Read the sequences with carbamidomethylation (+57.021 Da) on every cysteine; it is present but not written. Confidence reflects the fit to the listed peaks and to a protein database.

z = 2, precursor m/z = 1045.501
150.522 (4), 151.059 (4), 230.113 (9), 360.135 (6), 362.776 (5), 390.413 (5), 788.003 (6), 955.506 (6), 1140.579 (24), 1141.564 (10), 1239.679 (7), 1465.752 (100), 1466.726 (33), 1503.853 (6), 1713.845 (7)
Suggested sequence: TQM[Oxidation]TFPEVGQAALENGPQR 90%
Modified residues: oxidation on M3
Backbone bonds with an ion: 5 of 18
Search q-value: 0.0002
Taxon: Trichoplusia ni
Order taken from the database: T1-Q2, T4-F5, P6-V8, G9-Q10, A11-R19
Marked peaks: 230.113 b2, 955.506 y9, 1140.579 y11, 1465.752 y14, 1713.845 y16

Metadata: The study's record names Spodoptera frugiperda and Trichoplusia ni. Sample details: strain: High Five; material: cells; extract: tryptic peptides, high pH reversed-phase prefractionated; method: MaxQuant Andromeda peak list, HCD FTMS. Proteolytic enzyme: trypsin. These are deconvoluted peaks, so an ion of higher charge, the precursor included, can appear at its 1+ m/z.